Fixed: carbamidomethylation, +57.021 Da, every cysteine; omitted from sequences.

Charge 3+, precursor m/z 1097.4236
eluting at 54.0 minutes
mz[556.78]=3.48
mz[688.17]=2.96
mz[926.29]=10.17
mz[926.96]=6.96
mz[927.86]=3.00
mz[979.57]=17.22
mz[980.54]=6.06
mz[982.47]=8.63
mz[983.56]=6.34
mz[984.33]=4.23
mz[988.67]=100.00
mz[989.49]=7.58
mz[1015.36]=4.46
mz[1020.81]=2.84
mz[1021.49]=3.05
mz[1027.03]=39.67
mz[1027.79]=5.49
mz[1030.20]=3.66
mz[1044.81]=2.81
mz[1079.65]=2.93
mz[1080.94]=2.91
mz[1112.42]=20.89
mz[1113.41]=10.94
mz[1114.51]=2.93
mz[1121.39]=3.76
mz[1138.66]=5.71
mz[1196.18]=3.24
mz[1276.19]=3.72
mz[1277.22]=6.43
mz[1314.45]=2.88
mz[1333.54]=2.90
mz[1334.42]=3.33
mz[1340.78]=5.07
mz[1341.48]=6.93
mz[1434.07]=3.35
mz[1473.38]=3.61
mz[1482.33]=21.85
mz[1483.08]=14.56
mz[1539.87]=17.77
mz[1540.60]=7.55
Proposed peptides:
* LVDPGEECDCGTPKECESDPCCEGTTCK - 0.90
Modified residues: only the fixed ones
Chemical formula: C126H200N36O55S6
Monoisotopic mass: 3289.2284 Da
Precursor mass error: +6.2 ppm
Matched intensity: 70%
Measured neutral mass: 3289.249 Da
Peaks accounted for: 988.67 [y25^3 or b17^2], 1027.03 [y26^3], 1482.33 [y25^2], 1112.42 [y9], 1539.87 [y26^2], 979.57 [y16^2], 1113.41 [y9 isotope], 982.47 [y25-H2O^3], 1540.60 [b14-H2O], 1340.78 [y22^2], 1276.19 [y21^2], 1030.20 [y17^2], 556.78 [y9^2], 1196.18 [y20^2], 1080.94 [b19-H2O^2], 1333.54 [b12], 1314.45 [y11]

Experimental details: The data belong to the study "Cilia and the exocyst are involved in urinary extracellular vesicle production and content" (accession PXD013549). The material is from Canis lupus familiaris. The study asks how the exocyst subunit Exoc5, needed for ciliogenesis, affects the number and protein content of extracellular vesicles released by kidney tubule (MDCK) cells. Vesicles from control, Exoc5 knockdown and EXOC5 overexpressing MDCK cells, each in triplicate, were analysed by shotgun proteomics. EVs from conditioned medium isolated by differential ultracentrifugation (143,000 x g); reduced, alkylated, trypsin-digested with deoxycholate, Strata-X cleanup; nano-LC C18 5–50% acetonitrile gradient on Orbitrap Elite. Recorded for this sample: strain: MDCK; material: extracellular vesicles from conditioned medium; medium: MEM with 5% exosome-depleted FBS; extract: ultracentrifugation pellet, tryptic digest. Digestion protease: trypsin. The experiment used LTQ Orbitrap Elite as its mass spectrometer. Fragment masses are of low resolution, good to about 0.5 m/z.